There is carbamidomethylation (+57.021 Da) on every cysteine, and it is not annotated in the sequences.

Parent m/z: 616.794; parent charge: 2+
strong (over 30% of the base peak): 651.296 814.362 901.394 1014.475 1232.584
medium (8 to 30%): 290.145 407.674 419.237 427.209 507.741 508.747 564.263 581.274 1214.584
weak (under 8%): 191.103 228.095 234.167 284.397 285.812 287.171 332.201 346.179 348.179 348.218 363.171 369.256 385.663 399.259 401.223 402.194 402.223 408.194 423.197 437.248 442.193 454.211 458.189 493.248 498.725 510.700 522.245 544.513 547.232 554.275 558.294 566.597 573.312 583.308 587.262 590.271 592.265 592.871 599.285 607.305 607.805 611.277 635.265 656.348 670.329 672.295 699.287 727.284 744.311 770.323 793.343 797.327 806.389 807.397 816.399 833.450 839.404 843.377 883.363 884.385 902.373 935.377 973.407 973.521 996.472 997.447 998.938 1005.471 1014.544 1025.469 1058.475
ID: AFISYSHHDR (very high, 99%)
Theoretical neutral mass: 1231.5734 Da
Share of listed intensity explained: 60%
Bonds covered: 9 of 9
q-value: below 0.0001
Neutral mass: 1231.573 Da
Residues the ladder does not order: none
Peak labels: {"y2+": 290.145, "b3+": 332.201, "b4-H2O+": 401.223, "b4+": 419.237, "y3+": 427.209, "y7-H2O++": 442.193, "y8++": 507.741, "y4-NH3+": 547.232, "y4+": 564.263, "y9++": 581.274, "y5+": 651.296, "y6-NH3+": 797.327, "b7+": 806.389, "y6+": 814.362, "y7-H2O+": 883.363, "y7+": 901.394, "y8-H2O+": 996.472, "y8-NH3+": 997.447, "y8+": 1014.475, "b9+": 1058.475, "parent+": 1232.584}

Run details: In terms of species, the sample is from Caulobacter vibrioides NA1000. Sample conditions: strain: NA1000; material: whole cells. Digestion enzyme: trypsin. Measurements were performed with timsTOF Pro as the instrument.